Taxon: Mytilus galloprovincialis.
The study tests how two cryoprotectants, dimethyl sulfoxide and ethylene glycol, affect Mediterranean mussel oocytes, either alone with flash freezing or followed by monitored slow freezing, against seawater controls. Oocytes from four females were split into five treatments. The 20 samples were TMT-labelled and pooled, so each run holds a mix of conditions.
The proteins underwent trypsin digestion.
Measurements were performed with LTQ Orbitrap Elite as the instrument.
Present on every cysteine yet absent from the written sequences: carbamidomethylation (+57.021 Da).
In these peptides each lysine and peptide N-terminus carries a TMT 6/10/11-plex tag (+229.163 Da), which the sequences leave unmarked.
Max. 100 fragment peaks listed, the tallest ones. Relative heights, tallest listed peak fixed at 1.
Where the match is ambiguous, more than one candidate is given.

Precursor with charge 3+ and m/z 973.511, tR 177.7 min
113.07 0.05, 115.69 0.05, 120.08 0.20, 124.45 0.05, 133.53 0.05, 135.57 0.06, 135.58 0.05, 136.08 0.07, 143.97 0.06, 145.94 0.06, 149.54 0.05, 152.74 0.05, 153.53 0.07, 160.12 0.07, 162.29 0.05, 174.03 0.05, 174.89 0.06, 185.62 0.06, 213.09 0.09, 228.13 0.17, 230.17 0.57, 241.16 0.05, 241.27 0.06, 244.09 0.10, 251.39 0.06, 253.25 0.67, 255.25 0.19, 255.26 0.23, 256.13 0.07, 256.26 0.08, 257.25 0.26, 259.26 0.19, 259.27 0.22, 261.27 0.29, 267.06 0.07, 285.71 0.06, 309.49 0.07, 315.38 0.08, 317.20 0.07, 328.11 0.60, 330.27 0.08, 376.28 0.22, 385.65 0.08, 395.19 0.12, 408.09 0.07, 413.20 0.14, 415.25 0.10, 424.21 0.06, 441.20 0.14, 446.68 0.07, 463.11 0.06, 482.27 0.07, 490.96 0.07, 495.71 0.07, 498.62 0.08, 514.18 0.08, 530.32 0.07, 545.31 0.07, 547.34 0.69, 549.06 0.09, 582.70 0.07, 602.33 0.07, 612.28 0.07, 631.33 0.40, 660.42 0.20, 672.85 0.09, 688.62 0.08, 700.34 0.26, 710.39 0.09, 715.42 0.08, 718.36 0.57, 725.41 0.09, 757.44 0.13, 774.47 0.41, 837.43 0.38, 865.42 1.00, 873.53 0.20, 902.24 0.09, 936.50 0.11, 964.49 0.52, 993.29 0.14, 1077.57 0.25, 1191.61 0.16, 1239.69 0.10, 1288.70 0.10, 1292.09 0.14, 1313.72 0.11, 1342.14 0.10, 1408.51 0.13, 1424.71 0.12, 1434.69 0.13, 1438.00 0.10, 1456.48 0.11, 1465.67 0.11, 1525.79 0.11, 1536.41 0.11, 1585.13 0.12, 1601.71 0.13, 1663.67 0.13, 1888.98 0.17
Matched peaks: 376.28 [y1+ +K]; 547.34 [y3+ +GN]; 660.42 [y4+ +I]; 774.47 [y5+ +N]; 873.53 [y6+ +V]; 1313.72 [y10+]; 415.25 [b2+ +GQ]; 631.33 [b4+ +TD]; 718.36 [b5+ +S]; 865.42 [b6+ +F]; 964.49 [b7+ +V]; 1077.57 [b8+ +L]; 1191.61 [b9+ +N]; 530.32 [y3-NH3+]; 757.44 [y5-NH3+]; 700.34 [b5-H2O+]; 837.43 [a6+]; 936.50 [a7+]; 328.11 [int(DPD)]; 441.20 [int(PDDL)]; 120.08 [imm(F)]; 230.17 [intact tag]
Top hit: GQTDSFVLNELGDPDDLVNIGNK (confidence 0.99)
PTMs: only the fixed ones
Calculated monoisotopic mass: 2917.5075 Da
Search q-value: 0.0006